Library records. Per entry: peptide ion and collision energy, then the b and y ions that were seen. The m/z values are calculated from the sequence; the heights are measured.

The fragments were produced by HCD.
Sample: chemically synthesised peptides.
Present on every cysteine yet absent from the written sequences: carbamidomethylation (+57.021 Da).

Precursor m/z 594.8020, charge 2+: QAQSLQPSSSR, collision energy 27
175.119 1 y1
200.103 10 b2
262.151 2 y2
267.138 1 y5^2
328.162 9 b3
331.167 1 y6^2
349.183 3 y3
387.709 1 y7^2
415.194 2 b4
431.225 1 y8^2
436.215 2 y4
495.254 4 y9^2
528.278 5 b5
530.773 1 y10^2
533.268 100 y5
656.336 5 b6
661.326 38 y6
774.410 12 y7
861.442 25 y8
989.501 19 y9
1060.538 3 y10

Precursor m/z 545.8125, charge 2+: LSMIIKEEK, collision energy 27
147.113 15 y1
201.123 42 b2
276.155 35 y2
323.692 1 y5^2
332.164 27 b3
380.234 6 y6^2
405.198 10 y3
445.248 22 b4
445.754 89 y7^2
489.270 100 y8^2
533.293 31 y4
558.332 6 b5
646.377 74 y5
686.427 2 b6
759.461 54 y6
815.470 23 b7
890.502 56 y7
944.512 10 b8
977.534 42 y8

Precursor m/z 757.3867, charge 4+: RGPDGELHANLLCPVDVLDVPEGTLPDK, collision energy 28
147.113 2 y1
262.140 1 y2
359.193 20 y3
428.724 47 y8^2
472.277 4 y4
478.258 5 y9^2
478.570 1 b13^3
510.921 3 b14^3
543.944 2 b15^3
573.324 1 y5
582.286 9 b16^3
592.314 1 y11^2
615.309 7 b17^3
630.346 7 y6
653.004 3 b18^3
691.346 1 b19^3
717.351 85 b13^2
759.388 6 y7
765.878 1 b14^2
815.412 15 b15^2
856.441 100 y8
872.925 87 b16^2
922.460 42 b17^2
922.469 42 b26^3
955.509 9 y9
979.002 4 b18^2
1036.515 37 b19^2
1070.536 21 y10
1086.049 11 b20^2
1183.620 5 y11
1282.689 1 y12
1433.695 4 b13
1435.716 1 y27^2

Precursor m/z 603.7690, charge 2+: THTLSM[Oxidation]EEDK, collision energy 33
147.113 8 y1
239.114 100 b2
262.140 16 y2
340.162 16 b3
344.160 1 b6^2
391.182 5 y3
453.246 2 b4
520.225 4 y4
540.278 1 b5
553.245 13 y9^2
667.260 3 y5
687.313 1 b6
754.292 12 y6
816.356 2 b7
867.376 13 y7
945.398 2 b8
968.424 37 y8
1060.425 2 b9
1105.483 1 y9

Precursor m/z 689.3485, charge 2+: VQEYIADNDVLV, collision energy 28
118.086 14 y1
228.134 25 b2
231.170 100 y2
357.177 18 b3
520.240 23 b4
633.324 44 b5
704.361 16 b6
745.373 4 y7
819.388 9 b7
933.431 5 b8
1048.458 79 b9
1147.527 35 b10

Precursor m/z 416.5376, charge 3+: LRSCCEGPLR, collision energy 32
175.119 35 y1
179.116 1 b3^2
193.132 12 y3^2
221.642 4 y4^2
259.131 4 b4^2
270.192 12 b2
288.203 14 y2
339.147 1 b5^2
357.224 8 b3
366.179 1 y6^2
385.256 40 y3
403.668 1 b6^2
442.277 100 y4
446.194 1 y7^2
517.255 35 b4
567.761 5 y9^2
571.320 23 y5
677.286 13 b5
731.350 4 y6
806.328 2 b6
863.350 2 b7